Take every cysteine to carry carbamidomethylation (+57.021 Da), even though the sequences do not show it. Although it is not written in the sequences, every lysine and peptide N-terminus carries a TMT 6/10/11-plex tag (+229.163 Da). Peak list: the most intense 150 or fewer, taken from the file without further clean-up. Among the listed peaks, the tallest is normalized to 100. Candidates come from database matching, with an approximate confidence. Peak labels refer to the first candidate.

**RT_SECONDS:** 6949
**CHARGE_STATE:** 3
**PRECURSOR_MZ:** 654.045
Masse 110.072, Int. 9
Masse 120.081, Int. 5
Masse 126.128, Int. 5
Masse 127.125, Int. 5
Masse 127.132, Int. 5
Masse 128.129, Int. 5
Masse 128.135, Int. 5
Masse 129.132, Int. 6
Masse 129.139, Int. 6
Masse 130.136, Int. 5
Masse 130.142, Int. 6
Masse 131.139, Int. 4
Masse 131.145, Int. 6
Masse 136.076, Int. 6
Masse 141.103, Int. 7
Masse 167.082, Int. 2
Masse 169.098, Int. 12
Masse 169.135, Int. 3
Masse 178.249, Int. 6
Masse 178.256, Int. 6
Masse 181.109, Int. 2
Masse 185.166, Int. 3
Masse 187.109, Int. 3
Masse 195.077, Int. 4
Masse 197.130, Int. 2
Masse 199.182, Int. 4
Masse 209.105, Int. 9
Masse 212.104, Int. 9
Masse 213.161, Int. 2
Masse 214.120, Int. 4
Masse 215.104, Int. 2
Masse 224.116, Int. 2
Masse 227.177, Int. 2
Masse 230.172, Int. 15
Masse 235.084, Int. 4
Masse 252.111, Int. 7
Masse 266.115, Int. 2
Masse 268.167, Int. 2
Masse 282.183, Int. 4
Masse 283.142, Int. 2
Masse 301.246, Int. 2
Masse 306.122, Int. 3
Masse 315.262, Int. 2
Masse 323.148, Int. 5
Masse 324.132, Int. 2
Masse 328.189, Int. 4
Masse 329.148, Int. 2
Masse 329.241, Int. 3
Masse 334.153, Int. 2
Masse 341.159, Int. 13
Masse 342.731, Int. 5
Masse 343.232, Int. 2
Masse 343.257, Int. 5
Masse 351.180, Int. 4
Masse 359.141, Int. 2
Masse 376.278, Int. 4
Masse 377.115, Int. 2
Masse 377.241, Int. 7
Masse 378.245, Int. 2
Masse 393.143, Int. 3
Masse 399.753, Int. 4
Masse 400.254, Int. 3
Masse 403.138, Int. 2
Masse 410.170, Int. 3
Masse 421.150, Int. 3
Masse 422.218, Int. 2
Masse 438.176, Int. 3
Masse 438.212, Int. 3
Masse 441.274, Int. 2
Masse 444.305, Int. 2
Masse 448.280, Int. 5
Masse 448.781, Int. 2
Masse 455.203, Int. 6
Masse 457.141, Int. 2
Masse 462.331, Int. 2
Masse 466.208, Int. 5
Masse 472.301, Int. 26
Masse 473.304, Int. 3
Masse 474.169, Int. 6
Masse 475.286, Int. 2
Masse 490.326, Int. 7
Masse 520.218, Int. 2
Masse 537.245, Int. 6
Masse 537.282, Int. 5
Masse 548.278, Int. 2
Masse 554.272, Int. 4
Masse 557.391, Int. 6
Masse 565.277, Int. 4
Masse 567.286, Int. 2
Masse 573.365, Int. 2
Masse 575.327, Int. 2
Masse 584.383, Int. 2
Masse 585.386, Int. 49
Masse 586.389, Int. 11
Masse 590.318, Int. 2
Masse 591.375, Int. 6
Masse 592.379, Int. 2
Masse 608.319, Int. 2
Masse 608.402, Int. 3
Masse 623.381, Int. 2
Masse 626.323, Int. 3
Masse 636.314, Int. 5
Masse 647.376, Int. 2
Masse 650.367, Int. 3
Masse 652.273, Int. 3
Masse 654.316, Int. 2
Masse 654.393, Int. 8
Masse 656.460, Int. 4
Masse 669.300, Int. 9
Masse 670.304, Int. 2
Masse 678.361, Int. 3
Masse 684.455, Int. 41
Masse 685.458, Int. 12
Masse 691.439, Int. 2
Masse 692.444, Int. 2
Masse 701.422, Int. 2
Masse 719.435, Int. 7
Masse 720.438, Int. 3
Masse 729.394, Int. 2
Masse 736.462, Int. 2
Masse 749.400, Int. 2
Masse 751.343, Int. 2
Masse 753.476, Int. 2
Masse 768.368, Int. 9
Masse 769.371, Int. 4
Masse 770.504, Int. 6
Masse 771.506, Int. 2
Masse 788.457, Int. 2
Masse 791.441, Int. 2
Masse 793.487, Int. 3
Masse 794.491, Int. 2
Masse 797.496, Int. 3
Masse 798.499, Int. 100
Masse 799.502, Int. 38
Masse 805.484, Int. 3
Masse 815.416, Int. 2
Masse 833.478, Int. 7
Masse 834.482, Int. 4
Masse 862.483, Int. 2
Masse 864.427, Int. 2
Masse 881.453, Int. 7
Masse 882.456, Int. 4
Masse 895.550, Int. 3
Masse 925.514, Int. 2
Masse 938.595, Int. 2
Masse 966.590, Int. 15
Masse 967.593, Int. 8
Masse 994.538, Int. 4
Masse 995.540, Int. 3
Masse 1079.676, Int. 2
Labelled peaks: 341.159: y3+ +HAN | 455.203: y4+ +N | 554.272: y5+ +V | 669.300: y6+ +D | 768.368: y7+ +V | 881.453: y8+ +I | 994.538: y9+ +I | 343.257: b1+ +L | 472.301: b2+ +E | 585.386: b3+ +L | 684.455: b4+ +V | 798.499: b5+ +N | 895.550: b6+ +P | 966.590: b7+ +A | 1079.676: b8+ +I | 323.148: y3-H2O+ | 324.132: y3-NH3+ | 438.176: y4-NH3+ | 537.245: y5-NH3+ | 652.273: y6-NH3+ | 751.343: y7-NH3+ | 864.427: y8-NH3+ | 315.262: a1+ | 444.305: a2+ | 557.391: a3+ | 656.460: a4+ | 770.504: a5+ | 938.595: a7+ | 141.103: internal PA-CO | 169.098: internal PA | 181.109: internal HA-CO | 185.166: internal LV-CO | 187.109: internal VD-CO | 199.182: internal II-CO | 209.105: internal HA | 212.104: internal NP | 213.161: internal LV | 214.120: internal VN | 215.104: internal VD | 224.116: internal NH-CO | 227.177: internal II | 252.111: internal NH | 282.183: internal PAI | 283.142: internal NPA | 328.189: internal IVD | 329.148: internal DVN | 351.180: internal VNH | 422.218: internal VNHA | 441.274: internal IIVD | 466.208: internal DVNH | 110.072: immonium H | 230.172: intact tag | 126.128: tag reporter | 127.125: tag reporter | 127.132: tag reporter | 128.129: tag reporter | 128.135: tag reporter | 129.132: tag reporter | 129.139: tag reporter | 130.136: tag reporter | 130.142: tag reporter | 131.139: tag reporter | 131.145: tag reporter | 473.304: b2+ 13C | 586.389: b3+ 13C | 670.304: y6+ 13C | 685.458: b4+ 13C | 769.371: y7+ 13C | 771.506: a5+ 13C | 799.502: b5+ 13C | 882.456: y8+ 13C | 967.593: b7+ 13C | 995.540: y9+ 13C
Call: LELVNPAIIVDVNHAN
Assignment confidence: firm
Lower-ranked matches: none found
Bond coverage: 13 of 15
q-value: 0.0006
Order not shown by the fragments: H14-N16

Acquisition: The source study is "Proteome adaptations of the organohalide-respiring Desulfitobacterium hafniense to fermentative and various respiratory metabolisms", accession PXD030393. In terms of species, the sample is from Desulfitobacterium hafniense DCB-2. Peptides were produced with trypsin as the protease. Measured on Orbitrap Fusion Lumos (HCD).